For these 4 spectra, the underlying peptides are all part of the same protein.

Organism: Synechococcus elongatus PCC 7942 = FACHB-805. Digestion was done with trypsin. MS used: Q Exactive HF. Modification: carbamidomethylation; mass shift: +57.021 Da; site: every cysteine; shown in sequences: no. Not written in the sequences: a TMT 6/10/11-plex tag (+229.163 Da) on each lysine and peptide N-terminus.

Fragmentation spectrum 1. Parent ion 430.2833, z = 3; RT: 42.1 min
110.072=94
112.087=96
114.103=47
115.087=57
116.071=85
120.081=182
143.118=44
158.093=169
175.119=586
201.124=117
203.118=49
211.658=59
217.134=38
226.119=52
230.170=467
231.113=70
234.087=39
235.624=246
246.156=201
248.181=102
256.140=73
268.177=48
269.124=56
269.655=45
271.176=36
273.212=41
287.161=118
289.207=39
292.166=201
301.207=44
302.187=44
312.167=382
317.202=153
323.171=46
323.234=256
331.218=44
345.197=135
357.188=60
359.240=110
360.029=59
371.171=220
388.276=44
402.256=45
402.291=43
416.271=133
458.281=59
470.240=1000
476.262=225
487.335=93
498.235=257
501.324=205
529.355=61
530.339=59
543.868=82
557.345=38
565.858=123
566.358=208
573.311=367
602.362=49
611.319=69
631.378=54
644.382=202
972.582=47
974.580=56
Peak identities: immonium R-NH3 112.087 | y1-NH3 158.093 | y1 175.119 | tag ion 230.170 | y2-NH3 271.176 | a1 289.207 | b1 317.202 | y3++ 323.234 | a2 388.276 | b2 416.271 | b5++ 501.324 | b3 529.355 | b4 644.382
Best hit: SVLDKLR
Confidence: 99%

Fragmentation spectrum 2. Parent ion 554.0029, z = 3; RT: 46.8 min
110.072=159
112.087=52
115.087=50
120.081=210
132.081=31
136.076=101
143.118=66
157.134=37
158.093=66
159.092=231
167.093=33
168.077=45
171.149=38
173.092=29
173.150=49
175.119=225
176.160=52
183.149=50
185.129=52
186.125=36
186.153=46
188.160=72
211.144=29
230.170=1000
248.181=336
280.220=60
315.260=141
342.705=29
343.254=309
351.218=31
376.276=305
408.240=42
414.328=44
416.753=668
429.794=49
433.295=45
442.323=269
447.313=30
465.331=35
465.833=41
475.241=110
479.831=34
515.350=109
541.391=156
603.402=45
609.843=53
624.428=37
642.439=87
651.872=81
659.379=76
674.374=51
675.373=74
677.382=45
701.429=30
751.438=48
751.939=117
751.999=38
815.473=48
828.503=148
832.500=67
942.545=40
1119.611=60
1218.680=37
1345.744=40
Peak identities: immonium R-NH3 112.087 | immonium W 159.092 | internal-TA 173.092 | tag ion 230.170 | a1 315.260 | b1 343.254 | y3-NH3++ 351.218 | y1 376.276 | y5-NH3++ 408.240 | a2 414.328 | y5++ 416.753 | b2 442.323 | y2-NH3 515.350 | b3 541.391 | y9++ 609.843 | b4-H2O 624.428 | b4 642.439 | y10++ 659.379 | y3-NH3 701.429 | y5-NH3 815.473 | b6 828.503 | y5 832.500 | b8 942.545 | y8 1119.611 | y9 1218.680
Best hit: LVVTADGGWRK
Confidence: 99%

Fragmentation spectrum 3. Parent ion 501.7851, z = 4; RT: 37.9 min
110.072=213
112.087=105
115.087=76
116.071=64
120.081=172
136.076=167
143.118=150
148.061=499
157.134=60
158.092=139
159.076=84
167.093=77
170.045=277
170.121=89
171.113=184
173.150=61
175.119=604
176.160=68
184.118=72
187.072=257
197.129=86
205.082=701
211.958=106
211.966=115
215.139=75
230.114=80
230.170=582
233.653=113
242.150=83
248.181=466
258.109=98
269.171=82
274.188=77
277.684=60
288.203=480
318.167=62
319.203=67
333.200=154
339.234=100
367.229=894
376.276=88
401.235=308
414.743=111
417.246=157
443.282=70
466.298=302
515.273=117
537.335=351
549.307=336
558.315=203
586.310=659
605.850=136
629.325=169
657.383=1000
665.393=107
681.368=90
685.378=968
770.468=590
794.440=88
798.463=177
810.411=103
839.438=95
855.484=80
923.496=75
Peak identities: immonium H 110.072 | immonium R-NH3 112.087 | y1-NH3 158.092 | y1 175.119 | b1++ 184.118 | tag ion 230.170 | b2++ 233.653 | internal-IGA 242.150 | b3++ 269.171 | y2 288.203 | b4++ 333.200 | a1 339.234 | b1 367.229 | y3 417.246 | b2 466.298 | b3 537.335 | y10++ 549.307 | y11++ 605.850 | y5 629.325 | b4 665.393 | b5 794.440 | y7-NH3 839.438
Best hit: HVAQEIGAIARPDEIR
Confidence: 99%

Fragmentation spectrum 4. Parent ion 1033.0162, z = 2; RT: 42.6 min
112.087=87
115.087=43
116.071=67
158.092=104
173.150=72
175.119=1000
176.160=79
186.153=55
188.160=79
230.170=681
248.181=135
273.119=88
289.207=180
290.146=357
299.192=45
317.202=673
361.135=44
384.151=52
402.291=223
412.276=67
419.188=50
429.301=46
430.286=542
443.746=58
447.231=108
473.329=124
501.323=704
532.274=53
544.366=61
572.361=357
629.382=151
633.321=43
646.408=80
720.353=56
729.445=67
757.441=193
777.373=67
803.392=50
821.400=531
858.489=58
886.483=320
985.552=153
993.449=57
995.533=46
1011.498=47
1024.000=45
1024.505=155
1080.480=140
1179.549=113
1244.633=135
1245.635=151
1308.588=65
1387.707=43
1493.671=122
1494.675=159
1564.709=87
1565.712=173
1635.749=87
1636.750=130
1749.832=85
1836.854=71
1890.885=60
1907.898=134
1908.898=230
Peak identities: immonium R-NH3 112.087 | y1-NH3 158.092 | y1 175.119 | tag ion 230.170 | y2-NH3 273.119 | a1 289.207 | y2 290.146 | b1 317.202 | internal-SGDT 361.135 | a2 402.291 | b2-H2O 412.276 | y3 419.188 | b2 430.286 | a3 473.329 | b3 501.323 | y4 532.274 | a4 544.366 | b4 572.361 | b5 629.382 | y5 633.321 | y6 720.353 | a6 729.445 | b6 757.441 | y7-H2O 803.392 | y7 821.400 | a7 858.489 | b7 886.483 | b8 985.552 | y9 993.449 | precursor-NH3++ 1024.505 | y10 1080.480 | y11 1179.549 | b11 1244.633 | b11 isotope 1245.635 | y12 1308.588 | y14 1493.671 | y14 isotope 1494.675 | y15 1564.709 | y16 1635.749 | y16 isotope 1636.750
Best hit: SLAAGQEVSGDTSTLEDR
Confidence: 99%

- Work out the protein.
  Acetyl-coenzyme A synthetase (acsA, Q31NI7).

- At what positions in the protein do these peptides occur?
  LVVTADGGWRK (189-199), HVAQEIGAIARPDEIR (594-609), SLAAGQEVSGDTSTLEDR (629-646), SVLDKLR (647-653).

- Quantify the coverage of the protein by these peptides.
  8%, that is 52 of 656 residues.